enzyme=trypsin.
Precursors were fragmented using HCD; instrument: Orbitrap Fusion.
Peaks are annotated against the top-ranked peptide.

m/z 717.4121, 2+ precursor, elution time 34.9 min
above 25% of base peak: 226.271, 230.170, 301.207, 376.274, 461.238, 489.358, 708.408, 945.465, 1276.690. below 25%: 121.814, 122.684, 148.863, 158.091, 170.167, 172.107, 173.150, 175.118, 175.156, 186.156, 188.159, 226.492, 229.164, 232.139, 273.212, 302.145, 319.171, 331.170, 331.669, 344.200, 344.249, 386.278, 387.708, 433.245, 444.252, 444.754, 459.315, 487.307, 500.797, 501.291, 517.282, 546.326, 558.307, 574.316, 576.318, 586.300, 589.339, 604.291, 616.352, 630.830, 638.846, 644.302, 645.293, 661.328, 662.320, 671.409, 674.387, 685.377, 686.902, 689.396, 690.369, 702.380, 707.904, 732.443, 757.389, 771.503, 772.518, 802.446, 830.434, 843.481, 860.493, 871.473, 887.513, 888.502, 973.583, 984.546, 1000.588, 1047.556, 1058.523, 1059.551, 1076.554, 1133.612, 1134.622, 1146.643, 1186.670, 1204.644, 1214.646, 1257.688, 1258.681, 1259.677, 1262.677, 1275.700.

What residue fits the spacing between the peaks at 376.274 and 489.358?
They sit 113.084 apart, and that matches leucine or isoleucine (L/I) (residue mass 113.084).

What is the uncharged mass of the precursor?
1432.810 Da, obtained as 2 × (m/z − 1.00728).

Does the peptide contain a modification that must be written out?
Yes. To report: a TMT 6/10/11-plex tag on the N-terminus, carbamidomethylation on C2 and a TMT 6/10/11-plex tag on K8.

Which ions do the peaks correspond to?
  376.274 y1
  489.358 y2
  732.443 y4
  860.493 y5
  973.583 y6
  1133.612 y7
  301.207 b1
  461.238 b2
  574.316 b3
  702.380 b4
  830.434 b5
  945.465 b6
  843.481 y5-NH3
  558.307 y7-H2O²⁺
  273.212 a1
  433.245 a2
  546.326 a3
  674.387 a4
  802.446 a5
  708.408 precursor-H2O²⁺
  230.170 cleaved tag
  1134.622 y7 isotope

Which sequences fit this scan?
[TMT6plex]-AC[Carbamidomethyl]LQQDLK[TMT6plex]
Chance of being right: 99%
Other possibilities: n/a

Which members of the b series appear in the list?
b1, b2, b3, b4, b5 and b6.

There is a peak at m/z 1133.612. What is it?
The peak at m/z 1133.612 belongs to y7, i.e. the last 7 residues (CLQQDLK), charge 1+.

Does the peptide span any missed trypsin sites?
No site was missed.